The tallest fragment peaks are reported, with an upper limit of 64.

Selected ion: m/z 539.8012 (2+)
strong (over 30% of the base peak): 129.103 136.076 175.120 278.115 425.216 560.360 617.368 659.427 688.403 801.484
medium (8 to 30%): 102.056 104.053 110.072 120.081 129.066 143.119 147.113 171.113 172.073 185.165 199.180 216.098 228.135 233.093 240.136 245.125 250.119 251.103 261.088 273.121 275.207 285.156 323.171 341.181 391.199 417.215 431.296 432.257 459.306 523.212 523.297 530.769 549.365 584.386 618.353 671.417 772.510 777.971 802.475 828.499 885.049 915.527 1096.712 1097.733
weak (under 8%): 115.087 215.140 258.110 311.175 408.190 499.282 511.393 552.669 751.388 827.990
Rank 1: YNLAGEGVKK, probability 99%
Modified residues: none
Precursor mass error: +5.5 ppm
Protein: Enolase (eno, A0A8S0W6A8)
Protein's organism: Acididesulfobacillus acetoxydans
Measured neutral mass: 1077.588 Da
Termini: one end was not made by the enzyme
Order taken from the database: G5-E6, G7-V8
Ion assignments: 102.056 (immonium E); 129.103 (y1-H2O+); 136.076 (immonium Y); 147.113 (y1+); 250.119 (a2+); 258.110 (internal AGE); 261.088 (b2-NH3+); 275.207 (y2+); 278.115 (b2+); 391.199 (b3+); 431.296 (y4+); 617.368 (y6+); 688.403 (y7+); 801.484 (y8+); 915.527 (y9+)

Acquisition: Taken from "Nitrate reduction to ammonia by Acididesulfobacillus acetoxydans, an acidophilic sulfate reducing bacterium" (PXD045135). Organism of origin: Acididesulfobacillus acetoxydans. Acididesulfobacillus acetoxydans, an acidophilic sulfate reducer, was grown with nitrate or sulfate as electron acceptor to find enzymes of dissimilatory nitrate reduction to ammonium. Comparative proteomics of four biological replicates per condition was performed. Sample conditions: strain: DSM 29876; material: cells; medium: anoxic basal medium with glycerol and yeast extract; time: mid-exponential phase; treatment: sulfate as electron acceptor (20 mM sulfate). The digest was prepared with trypsin. Fragmentation was carried out by HCD, with Orbitrap Exploris 480 as the instrument.